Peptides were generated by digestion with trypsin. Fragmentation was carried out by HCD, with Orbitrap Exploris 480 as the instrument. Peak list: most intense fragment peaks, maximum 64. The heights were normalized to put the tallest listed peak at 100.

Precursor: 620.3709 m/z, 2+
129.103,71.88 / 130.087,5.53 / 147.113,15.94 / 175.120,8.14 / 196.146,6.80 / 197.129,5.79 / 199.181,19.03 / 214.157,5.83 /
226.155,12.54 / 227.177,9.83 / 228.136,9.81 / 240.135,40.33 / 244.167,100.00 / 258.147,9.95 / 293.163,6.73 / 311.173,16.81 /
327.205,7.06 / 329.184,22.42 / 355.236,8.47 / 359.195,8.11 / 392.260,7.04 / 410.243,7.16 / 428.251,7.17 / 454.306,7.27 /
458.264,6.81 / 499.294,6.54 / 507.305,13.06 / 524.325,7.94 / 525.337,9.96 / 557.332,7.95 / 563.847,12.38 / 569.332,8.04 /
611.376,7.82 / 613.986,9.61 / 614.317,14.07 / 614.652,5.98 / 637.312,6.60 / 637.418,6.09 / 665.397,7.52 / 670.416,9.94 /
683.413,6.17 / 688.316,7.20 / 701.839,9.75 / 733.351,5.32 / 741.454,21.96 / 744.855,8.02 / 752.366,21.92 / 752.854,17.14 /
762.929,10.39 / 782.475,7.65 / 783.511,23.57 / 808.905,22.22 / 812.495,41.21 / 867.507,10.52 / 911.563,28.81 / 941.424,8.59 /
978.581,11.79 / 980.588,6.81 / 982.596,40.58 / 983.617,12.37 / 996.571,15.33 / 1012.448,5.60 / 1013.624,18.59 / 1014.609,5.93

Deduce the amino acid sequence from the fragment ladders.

The 2+ precursor at m/z 620.3709 corresponds to a neutral mass of 1238.727 Da.

Here is the y series, read from the C-terminus and starting from water plus a proton (19.018):
y1 147.113: +128.095 = K
y2 244.167: +97.054 = P
y3 359.195: +115.028 = D
y4 458.264: +99.069 = V
y5 557.332: +99.068 = V
y6 670.416: +113.084 = L/I
y7 741.454: +71.038 = A
y8 812.495: +71.041 = A
y9 911.563: +99.068 = V
y10 982.596: +71.033 = A
Interval from the last y ion to the full peptide (MH+): 257.14 = possibly E + K, or R + T (order not shown)

The b series is read from the N-terminus and starts from a proton (1.007):
b2 258.147: +257.140 = possibly E + K, or R + T (order not shown)
b3 329.184: +71.037 = A
b4 428.251: +99.067 = V
b5 499.294: +71.043 = A
b7 683.413: +184.119 = possibly A + L/I (order not shown)
b8 782.475: +99.062 = V
b10 996.571: +214.096 = possibly D + V (order not shown)
MH+ - H2O - last b ion: 225.15 = possibly K + P (order not shown)

Reading, N- to C-terminus: <257.140>AVAALVVDPK (unresolved stretches are given as masses). Each L may be isoleucine.

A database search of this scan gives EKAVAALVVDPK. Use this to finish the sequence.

- EK: calculated 257.138, observed 257.140
Peptide mass: 1238.723 Da (calculated).

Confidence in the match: 99%
Peak identities:
- y1-H2O, 129.103
- y1-NH3, 130.087
- y1, 147.113
- y2-H2O, 226.155
- b2-H2O, 240.135
- y2, 244.167
- b2, 258.147
- b3-H2O, 311.173
- b3, 329.184
- internal VAAL, 355.236
- y3, 359.195
- b4-H2O, 410.243
- b4, 428.251
- y4, 458.264
- b5, 499.294
- y5, 557.332
- precursor-H2O++, 611.376
- b7-H2O, 665.397
- y6, 670.416
- b7, 683.413
- y7, 741.454
- b8, 782.475
- y8, 812.495
- y9, 911.563
- b10-H2O, 978.581
- y10, 982.596
- b10, 996.571